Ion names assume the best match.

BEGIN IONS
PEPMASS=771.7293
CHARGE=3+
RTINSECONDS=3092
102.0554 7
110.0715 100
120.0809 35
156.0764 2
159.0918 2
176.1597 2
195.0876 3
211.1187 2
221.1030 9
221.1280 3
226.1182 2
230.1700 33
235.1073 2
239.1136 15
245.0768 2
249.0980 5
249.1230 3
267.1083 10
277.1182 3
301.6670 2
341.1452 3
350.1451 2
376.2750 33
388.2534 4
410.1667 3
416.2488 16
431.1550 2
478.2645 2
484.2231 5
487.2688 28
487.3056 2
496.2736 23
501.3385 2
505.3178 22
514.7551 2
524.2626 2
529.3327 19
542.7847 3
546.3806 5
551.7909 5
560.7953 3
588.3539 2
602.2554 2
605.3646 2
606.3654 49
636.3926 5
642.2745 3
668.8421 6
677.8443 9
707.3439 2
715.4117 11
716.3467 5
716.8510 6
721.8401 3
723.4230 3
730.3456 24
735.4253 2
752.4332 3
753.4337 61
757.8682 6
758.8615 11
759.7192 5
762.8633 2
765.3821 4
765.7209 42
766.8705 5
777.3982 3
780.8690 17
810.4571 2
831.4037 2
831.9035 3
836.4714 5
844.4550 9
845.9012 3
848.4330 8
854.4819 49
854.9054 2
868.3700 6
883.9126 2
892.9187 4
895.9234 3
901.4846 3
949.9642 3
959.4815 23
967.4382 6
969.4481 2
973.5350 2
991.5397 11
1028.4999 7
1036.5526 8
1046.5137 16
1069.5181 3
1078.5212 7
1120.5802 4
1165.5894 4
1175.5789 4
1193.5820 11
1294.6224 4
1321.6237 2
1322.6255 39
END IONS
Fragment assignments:
mz,ion
102.06,immonium E
110.07,immonium H
120.08,immonium F
159.09,immonium W
211.12,internal HT-CO
221.10,internal HT-H2O
221.13,internal TF-CO
230.17,cleaved tag
235.11,internal SF
239.11,internal HT
245.08,internal ED
249.10,internal EH-H2O
249.12,internal TF
267.11,internal EH
277.12,internal FE
376.28,y1
388.25,a1
416.25,b1
431.16,internal WED
487.27,y6-H2O++
487.31,y2-H2O
496.27,y6++
501.34,a2
505.32,y2
529.33,b2
551.79,y7-H2O++
560.80,y7++
588.35,y3-H2O
606.37,y3
668.84,y9-H2O++
677.84,y9++
715.41,b3
730.35,b9++
735.43,y4-H2O
753.43,y4
765.72,prec-H2O+++
780.87,b10++
836.47,y5-H2O
844.46,b4
854.48,y5
883.91,y12-H2O++
892.92,y12++
895.92,b12-H2O++
959.48,b5
969.45,b13++
973.54,y6-H2O
991.54,y6
1028.50,b6-H2O
1046.51,b6
1120.58,y7
1165.59,a7
1175.58,b7-H2O
1193.58,b7
1294.62,a8
1322.63,b8
First choice: (+229.16)-WIWEDSFEHTFTEK(+229.16)
Chance of being right: 99%
Error: +6.1 ppm
Share of listed intensity explained: 83%
Backbone bonds with an ion: 13 of 13
Precursor neutral mass: 2312.166 Da
Order not shown by the fragments: none

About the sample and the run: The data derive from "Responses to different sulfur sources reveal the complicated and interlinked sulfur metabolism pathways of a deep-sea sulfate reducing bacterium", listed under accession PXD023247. The sample comes from Oceanidesulfovibrio marinus. Sample conditions: run type: fraction series; strain: CS1; material: cells. Cleaved with trypsin. Spectra from Q Exactive Plus, fragmentation method HCD.